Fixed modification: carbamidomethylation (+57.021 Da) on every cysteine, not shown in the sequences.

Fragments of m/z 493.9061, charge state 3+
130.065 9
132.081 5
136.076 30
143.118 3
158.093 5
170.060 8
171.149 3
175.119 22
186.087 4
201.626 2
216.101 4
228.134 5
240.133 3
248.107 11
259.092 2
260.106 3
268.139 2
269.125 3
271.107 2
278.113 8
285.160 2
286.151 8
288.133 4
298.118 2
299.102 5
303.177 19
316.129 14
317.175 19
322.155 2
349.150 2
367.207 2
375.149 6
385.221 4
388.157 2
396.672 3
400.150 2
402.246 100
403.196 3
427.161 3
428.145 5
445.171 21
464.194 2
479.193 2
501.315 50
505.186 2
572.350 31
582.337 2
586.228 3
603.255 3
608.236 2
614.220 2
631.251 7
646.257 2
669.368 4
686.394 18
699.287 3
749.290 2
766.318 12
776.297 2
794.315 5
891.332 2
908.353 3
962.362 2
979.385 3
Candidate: WEEWYNAVVQR
Estimated confidence: 99%
Modified residues: none; Molecular formula: C69H94N18O19; Theoretical neutral mass: 1478.6943 Da; Mass error: +1.5 ppm; Intensity explained: 77%; Protein match: Glutathione S-transferase (SMACR_01241, A0A8S8ZHI3); Position in protein: 292-302
Interpreted peaks: immonium Y at 136.076 | y1-NH3 at 158.093 | y1 at 175.119 | NA internal at 186.087 | y3++ at 201.626 | VQ internal at 228.134 | EE internal at 259.092 | YN internal at 278.113 | y2-NH3 at 286.151 | a2 at 288.133 | b2-H2O at 298.118 | y2 at 303.177 | b2 at 316.129 | YNA internal at 349.150 | y3-NH3 at 385.221 | y3 at 402.246 | b3-H2O at 427.161 | b3 at 445.171 | WYN internal at 464.194 | EWY internal at 479.193 | y4 at 501.315 | y5 at 572.350 | a4 at 603.255 | EEWY internal at 608.236 | b4 at 631.251 | y6-NH3 at 669.368 | y6 at 686.394 | a5 at 766.318 | b5-H2O at 776.297 | b5 at 794.315 | b6-NH3 at 891.332 | b6 at 908.353 | b7-NH3 at 962.362 | b7 at 979.385

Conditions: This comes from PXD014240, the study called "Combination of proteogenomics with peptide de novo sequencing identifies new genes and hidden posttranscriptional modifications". Organism of origin: Sordaria macrospora. Conditions of this sample: strain: R19027 (wild type); genotype: wild type; genome: PRJNA391581; material: mycelium; time: 7 days; medium: BMM liquid medium; method: trypsin digestion, pH 8. Enzyme used for proteolysis: trypsin.